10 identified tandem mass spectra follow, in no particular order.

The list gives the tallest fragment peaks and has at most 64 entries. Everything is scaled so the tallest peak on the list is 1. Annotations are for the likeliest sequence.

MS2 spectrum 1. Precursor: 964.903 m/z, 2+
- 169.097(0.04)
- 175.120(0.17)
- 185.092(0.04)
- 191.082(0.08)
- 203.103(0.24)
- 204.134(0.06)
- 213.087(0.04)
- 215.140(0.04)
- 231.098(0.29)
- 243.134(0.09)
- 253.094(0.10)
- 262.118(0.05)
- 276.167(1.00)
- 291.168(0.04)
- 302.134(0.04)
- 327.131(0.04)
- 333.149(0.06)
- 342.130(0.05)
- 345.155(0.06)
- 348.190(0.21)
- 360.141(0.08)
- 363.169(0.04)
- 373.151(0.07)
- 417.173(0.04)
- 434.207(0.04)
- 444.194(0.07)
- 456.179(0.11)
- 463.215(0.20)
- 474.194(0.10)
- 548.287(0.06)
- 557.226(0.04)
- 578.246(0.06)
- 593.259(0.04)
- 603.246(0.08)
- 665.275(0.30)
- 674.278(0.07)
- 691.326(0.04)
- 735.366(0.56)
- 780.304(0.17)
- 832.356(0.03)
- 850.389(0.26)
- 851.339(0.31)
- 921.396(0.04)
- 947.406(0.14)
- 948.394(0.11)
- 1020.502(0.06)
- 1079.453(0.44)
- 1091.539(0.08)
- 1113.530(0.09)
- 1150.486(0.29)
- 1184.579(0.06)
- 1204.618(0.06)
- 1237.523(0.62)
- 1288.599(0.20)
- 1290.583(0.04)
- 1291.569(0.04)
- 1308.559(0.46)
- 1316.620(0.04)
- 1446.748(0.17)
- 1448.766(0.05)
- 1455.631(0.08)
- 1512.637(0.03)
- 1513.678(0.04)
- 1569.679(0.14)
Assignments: 204.134 (y2 +GK) | 291.168 (y3 +S) | 348.190 (y4 +G) | 463.215 (y5 +D) | 578.246 (y6 +D) | 665.275 (y7 +S) | 780.304 (y8 +D) | 851.339 (y9 +A) | 1079.453 (y11 +LD) | 1150.486 (y12 +A) | 1237.523 (y13 +S) | 1308.559 (y14 +A) | 1455.631 (y15 +F) | 1512.637 (y16 +G) | 1569.679 (y17 +G) | 231.098 (b2 +TE) | 360.141 (b3 +E) | 213.087 (b2-H2O) | 342.130 (b3-H2O) | 456.179 (b5-H2O) | 603.246 (b6-H2O) | 674.278 (b7-H2O) | 832.356 (b9-H2O) | 203.103 (a2) | 262.118 (GGF internal) | 363.169 (GFAS internal)
Leading candidate: TEEGGFASALDADSDDGSGK
Certainty: 99%

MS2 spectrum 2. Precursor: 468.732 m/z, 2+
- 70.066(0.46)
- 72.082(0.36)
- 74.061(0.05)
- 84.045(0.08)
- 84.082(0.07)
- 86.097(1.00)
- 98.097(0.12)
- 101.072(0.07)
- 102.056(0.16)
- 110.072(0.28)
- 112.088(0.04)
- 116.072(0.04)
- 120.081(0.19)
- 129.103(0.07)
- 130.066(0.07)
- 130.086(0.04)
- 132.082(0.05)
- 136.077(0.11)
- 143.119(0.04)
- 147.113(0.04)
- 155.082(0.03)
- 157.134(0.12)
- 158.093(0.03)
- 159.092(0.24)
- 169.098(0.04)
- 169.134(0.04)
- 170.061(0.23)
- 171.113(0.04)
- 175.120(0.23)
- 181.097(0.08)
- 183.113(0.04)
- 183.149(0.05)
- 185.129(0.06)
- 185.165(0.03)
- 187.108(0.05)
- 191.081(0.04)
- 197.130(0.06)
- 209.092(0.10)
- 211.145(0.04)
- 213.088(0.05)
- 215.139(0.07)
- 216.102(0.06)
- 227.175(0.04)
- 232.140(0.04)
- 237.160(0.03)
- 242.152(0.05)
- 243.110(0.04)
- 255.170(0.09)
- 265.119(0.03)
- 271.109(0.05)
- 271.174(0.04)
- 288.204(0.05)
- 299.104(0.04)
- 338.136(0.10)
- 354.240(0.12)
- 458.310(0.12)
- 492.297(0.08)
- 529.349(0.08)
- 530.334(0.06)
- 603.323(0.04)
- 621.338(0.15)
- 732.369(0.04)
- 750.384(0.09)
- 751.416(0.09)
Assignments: 175.120 (y1 +R) | 232.140 (y2 +G) | 492.297 (y4 +FL) | 621.338 (y5 +E) | 750.384 (y6 +E) | 158.093 (y1-NH3) | 603.323 (y5-H2O) | 732.369 (y6-H2O) | 84.045 (immonium E-H2O) | 86.097 (immonium L/I) | 102.056 (immonium E) | 112.088 (immonium R-NH3) | 120.081 (immonium F) | 159.092 (immonium W)
Leading candidate: WEEFLGR
Certainty: 99%

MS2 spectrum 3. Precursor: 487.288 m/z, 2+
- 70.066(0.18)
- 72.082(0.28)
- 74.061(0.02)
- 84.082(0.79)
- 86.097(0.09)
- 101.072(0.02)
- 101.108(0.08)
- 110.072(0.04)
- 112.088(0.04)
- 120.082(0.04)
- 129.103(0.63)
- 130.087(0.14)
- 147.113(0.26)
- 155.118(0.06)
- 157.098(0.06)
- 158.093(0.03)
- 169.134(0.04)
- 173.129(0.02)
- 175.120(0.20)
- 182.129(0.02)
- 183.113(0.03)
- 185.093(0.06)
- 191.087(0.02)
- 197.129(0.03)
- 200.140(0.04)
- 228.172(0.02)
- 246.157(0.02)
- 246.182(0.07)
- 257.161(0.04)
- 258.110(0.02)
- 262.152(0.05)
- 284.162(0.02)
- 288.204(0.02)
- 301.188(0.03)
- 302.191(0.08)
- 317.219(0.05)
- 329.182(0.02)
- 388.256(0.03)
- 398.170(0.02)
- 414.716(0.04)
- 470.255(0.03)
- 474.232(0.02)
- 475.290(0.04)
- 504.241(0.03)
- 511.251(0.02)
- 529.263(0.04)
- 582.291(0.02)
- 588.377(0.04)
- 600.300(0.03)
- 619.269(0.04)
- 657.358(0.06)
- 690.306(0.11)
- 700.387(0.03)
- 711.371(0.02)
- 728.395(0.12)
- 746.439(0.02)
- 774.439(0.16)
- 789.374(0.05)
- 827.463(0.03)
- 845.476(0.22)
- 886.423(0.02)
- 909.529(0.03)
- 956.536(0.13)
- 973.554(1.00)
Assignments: 147.113 (y1 +K) | 246.182 (y2 +V) | 317.219 (y3 +A) | 388.256 (y4 +A) | 475.290 (y5 +S) | 588.377 (y6 +L) | 774.439 (y8 +GE) | 845.476 (y9 +A) | 200.140 (b2 +KA) | 257.161 (b3 +G) | 657.358 (b7) | 329.182 (b7++) | 728.395 (b8 +A) | 827.463 (b9 +V) | 129.103 (y1-H2O) | 130.087 (y1-NH3) | 228.172 (y2-H2O) | 700.387 (y7-NH3) | 182.129 (b2-H2O) | 183.113 (b2-NH3) | 711.371 (b8-NH3) | 101.108 (a1) | 258.110 (AGE internal) | 72.082 (immonium V) | 84.082 (immonium K-NH3) | 86.097 (immonium L/I)
Leading candidate: KAGELSAAVK
Certainty: 99%

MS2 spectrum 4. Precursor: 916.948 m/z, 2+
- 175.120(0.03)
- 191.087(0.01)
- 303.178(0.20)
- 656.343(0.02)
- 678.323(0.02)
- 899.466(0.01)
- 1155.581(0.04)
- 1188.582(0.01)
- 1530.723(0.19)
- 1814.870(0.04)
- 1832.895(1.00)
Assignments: 175.120 (y1 +R) | 303.178 (y2 +Q) | 1155.581 (y10) | 656.343 (y11++ +R) | 678.323 (b6) | 1530.723 (b14) | 1832.895 (prec)
Leading candidate: SAFSERPGVQEVQDQR
Certainty: 90%

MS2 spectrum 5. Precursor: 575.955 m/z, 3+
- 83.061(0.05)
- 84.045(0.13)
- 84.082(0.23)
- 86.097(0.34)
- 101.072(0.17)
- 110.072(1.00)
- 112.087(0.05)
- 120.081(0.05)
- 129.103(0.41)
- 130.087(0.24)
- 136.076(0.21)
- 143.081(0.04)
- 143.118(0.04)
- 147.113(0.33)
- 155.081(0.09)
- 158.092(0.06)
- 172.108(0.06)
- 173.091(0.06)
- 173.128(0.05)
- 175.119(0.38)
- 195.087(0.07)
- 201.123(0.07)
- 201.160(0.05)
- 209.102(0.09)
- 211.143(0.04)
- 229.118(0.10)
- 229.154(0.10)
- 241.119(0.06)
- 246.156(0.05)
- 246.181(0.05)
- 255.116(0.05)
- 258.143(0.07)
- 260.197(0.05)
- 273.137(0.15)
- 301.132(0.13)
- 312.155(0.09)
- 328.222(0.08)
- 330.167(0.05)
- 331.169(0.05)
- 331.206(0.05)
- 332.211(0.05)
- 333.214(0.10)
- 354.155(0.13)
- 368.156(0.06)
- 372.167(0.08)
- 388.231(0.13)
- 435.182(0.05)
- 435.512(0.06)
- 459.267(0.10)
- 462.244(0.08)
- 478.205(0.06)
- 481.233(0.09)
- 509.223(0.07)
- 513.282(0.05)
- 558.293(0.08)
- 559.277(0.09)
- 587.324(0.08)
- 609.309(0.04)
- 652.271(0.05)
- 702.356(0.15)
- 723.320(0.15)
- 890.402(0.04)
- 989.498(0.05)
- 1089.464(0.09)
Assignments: 175.119 (y1 +R) | 246.156 (y2 +A) | 388.231 (y4 +AA) | 459.267 (y5 +A) | 587.324 (y6 +Q) | 702.356 (y7 +D) | 989.498 (y10 +STV) | 158.092 (y1-NH3) | 368.156 (b4-H2O) | 481.233 (b5-H2O) | 101.072 (a1) | 172.108 (a2) | 84.045 (immonium Q-NH3) | 86.097 (immonium L/I) | 110.072 (immonium H) | 112.087 (immonium R-NH3)
Leading candidate: QAADLHTSTVDQAAAAR
Certainty: 90%

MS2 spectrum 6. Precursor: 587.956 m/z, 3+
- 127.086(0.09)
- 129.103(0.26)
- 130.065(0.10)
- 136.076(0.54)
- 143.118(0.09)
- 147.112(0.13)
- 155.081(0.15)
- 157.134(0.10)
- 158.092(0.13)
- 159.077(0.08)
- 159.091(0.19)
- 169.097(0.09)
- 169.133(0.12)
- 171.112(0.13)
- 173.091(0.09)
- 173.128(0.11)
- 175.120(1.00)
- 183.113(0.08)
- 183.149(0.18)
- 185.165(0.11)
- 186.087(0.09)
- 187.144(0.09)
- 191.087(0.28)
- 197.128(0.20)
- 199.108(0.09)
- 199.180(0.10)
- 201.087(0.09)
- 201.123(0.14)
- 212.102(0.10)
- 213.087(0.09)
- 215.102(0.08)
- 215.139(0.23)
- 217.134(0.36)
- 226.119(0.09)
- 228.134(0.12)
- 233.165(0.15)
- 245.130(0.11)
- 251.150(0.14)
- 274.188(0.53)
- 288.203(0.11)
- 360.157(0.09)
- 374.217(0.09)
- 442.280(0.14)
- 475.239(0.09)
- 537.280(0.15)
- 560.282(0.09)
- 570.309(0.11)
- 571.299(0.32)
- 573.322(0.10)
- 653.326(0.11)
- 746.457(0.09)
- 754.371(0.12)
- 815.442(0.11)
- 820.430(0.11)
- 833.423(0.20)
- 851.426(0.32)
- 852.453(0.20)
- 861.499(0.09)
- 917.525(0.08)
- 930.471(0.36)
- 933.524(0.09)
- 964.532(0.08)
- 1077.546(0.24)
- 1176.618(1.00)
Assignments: 175.120 (y1 +R) | 274.188 (y2 +V) | 653.326 (y5 +YTD) | 754.371 (y6 +T) | 851.426 (y7 +P) | 158.092 (y1-NH3) | 833.423 (y7-H2O) | 233.165 (a2) | 136.076 (immonium Y)
Leading candidate: LFDAM[+15.9949]GFLPTYTDVR
Certainty: 90%

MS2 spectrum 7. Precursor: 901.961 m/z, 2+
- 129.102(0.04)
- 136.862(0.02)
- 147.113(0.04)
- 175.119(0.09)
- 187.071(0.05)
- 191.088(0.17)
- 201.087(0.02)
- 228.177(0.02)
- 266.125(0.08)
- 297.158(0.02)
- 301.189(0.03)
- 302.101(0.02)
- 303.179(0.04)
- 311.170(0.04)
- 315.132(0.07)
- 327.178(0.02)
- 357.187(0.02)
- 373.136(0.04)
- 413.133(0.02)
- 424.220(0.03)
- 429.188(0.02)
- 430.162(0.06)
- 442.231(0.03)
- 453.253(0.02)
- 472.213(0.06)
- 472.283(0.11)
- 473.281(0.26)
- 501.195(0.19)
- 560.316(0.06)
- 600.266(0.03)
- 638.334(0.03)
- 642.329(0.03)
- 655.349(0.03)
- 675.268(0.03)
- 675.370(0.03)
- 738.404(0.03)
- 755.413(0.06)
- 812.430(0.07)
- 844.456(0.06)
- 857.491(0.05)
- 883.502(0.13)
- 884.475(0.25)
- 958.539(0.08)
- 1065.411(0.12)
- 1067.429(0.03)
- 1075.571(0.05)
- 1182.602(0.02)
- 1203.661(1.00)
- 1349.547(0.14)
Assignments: 147.113 (y1 +K) | 1203.661 (y12) | 844.456 (y17++) | 187.071 (b2 +DA) | 315.132 (b3 +Q) | 430.162 (b4 +D) | 501.195 (b5 +A) | 600.266 (b6 +V) | 129.102 (y1-H2O) | 413.133 (b4-NH3) | 297.158 (PAGA internal)
Leading candidate: DAQDAVPAGAGRPEIHAK
Certainty: 90%

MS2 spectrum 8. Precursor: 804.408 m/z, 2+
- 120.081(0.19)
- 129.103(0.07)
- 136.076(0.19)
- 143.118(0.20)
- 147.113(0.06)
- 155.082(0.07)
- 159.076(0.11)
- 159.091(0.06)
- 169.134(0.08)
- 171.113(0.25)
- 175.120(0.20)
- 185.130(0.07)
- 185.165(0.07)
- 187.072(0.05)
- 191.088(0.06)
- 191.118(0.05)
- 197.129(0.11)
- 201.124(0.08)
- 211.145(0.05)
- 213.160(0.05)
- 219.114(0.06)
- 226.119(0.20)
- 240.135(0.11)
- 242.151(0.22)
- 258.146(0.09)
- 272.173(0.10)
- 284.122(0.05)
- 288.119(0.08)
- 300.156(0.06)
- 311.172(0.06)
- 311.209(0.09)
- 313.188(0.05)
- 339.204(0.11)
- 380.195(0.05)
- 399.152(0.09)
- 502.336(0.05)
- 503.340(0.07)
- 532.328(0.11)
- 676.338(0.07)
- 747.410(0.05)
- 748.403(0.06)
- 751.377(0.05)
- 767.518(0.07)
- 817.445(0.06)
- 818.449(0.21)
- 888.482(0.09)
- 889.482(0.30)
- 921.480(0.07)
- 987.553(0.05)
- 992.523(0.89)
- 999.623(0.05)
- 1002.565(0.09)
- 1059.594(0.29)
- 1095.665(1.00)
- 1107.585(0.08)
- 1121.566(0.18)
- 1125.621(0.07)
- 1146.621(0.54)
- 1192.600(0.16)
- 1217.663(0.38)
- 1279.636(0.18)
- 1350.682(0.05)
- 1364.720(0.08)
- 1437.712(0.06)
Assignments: 175.120 (y1 +R) | 272.173 (y2 +P) | 532.328 (y4 +LF) | 748.403 (y6 +TD) | 992.523 (y8 +PF) | 1121.566 (y9 +E) | 1192.600 (y10 +A) | 1279.636 (y11 +S) | 1350.682 (y12 +A) | 1437.712 (y13 +S) | 171.113 (b2 +GI) | 258.146 (b3 +S) | 240.135 (b3-H2O) | 311.172 (b4-H2O) | 143.118 (a2) | 288.119 (SAE internal) | 120.081 (immonium F)
Leading candidate: GISASAEPFTDLFPR
Certainty: 99%

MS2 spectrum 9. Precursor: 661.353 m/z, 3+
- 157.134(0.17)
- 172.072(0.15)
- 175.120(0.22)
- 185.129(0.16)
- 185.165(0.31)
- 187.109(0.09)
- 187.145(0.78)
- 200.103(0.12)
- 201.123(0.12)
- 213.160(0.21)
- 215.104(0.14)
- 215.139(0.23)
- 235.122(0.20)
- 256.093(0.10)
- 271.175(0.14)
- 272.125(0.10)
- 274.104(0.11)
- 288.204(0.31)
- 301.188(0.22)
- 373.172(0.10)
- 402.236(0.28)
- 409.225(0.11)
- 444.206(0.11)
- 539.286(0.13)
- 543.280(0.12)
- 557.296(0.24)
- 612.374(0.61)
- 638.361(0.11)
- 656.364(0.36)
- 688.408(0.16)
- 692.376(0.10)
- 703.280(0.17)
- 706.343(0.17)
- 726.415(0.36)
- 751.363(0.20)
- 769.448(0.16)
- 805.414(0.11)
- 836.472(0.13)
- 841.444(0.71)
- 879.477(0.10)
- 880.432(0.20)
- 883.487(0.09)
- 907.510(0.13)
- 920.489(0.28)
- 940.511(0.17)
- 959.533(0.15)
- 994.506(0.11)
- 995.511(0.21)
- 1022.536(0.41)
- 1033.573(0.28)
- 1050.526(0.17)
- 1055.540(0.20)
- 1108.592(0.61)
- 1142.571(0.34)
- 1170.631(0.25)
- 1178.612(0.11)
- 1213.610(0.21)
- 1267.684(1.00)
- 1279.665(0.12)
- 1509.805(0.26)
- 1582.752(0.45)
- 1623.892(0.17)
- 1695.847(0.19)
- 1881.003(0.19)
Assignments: 301.188 (y3 +GPK) | 402.236 (y4 +T) | 612.374 (y6 +PL) | 726.415 (y7 +N) | 841.444 (y8 +D) | 940.511 (y9 +V) | 1055.540 (y10 +D) | 1142.571 (y11 +S) | 1213.610 (y12 +A) | 185.129 (b2 +LA) | 557.296 (b6) | 656.364 (b7 +V) | 769.448 (b8 +L) | 539.286 (b6-H2O) | 157.134 (a2) | 256.093 (GTD-H2O internal) | 274.104 (GTD internal) | 373.172 (GTDV internal)
Leading candidate: LAGTDVVLASDVDNPLTGPK
Certainty: 99%

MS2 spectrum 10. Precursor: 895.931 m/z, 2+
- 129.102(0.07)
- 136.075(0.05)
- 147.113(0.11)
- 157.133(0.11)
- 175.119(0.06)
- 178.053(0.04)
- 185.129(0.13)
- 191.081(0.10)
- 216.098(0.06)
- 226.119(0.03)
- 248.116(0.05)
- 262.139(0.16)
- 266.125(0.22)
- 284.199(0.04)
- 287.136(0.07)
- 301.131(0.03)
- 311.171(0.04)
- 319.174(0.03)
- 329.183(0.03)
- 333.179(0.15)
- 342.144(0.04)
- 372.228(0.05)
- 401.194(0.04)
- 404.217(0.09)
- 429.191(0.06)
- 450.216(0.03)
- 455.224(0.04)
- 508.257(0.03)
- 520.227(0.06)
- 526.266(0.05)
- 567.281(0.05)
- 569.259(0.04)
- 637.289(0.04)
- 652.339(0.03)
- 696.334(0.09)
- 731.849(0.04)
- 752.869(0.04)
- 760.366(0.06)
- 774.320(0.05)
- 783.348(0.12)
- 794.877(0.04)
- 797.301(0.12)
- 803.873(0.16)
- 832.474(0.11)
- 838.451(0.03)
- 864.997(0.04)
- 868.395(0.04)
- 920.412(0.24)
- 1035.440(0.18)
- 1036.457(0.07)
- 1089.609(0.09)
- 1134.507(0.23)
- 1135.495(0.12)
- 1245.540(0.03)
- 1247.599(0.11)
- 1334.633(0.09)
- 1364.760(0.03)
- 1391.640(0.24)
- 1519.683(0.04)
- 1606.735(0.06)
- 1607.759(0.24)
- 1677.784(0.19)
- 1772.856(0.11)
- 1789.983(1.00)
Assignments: 147.113 (y1 +K) | 262.139 (y2 +D) | 333.179 (y3 +A) | 404.217 (y4 +A) | 567.281 (y5 +Y) | 783.348 (y7 +SE) | 920.412 (y8 +H) | 1035.440 (y9 +D) | 1134.507 (y10 +V) | 1247.599 (y11 +I) | 1334.633 (y12 +S) | 1391.640 (y13 +G) | 696.334 (y13++) | 731.849 (y14++ +A) | 1519.683 (y15 +G) | 760.366 (y15++) | 1606.735 (y16 +S) | 803.873 (y16++) | 1677.784 (y17 +A) | 185.129 (b2 +IA) | 329.183 (b4 +SG) | 129.102 (y1-H2O) | 794.877 (y16-H2O++) | 311.171 (b4-H2O) | 526.266 (b7-H2O) | 157.133 (a2) | 216.098 (ASG internal) | 287.136 (ASGA internal) | 136.075 (immonium Y)
Leading candidate: IASGAGSIVDHSEYAADK
Certainty: 99%

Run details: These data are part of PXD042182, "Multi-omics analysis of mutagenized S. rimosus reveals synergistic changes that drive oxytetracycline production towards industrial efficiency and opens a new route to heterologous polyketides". Species of origin: Streptomyces rimosus subsp. rimosus. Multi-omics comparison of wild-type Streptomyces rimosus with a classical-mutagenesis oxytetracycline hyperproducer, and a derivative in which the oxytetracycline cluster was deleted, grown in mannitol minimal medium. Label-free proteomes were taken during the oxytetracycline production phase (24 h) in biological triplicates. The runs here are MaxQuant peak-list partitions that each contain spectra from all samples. Protease: trypsin. The peptides were measured on Q Exactive HF. Fragment m/z values are singly charged equivalents where a charge could be assigned, and as recorded otherwise.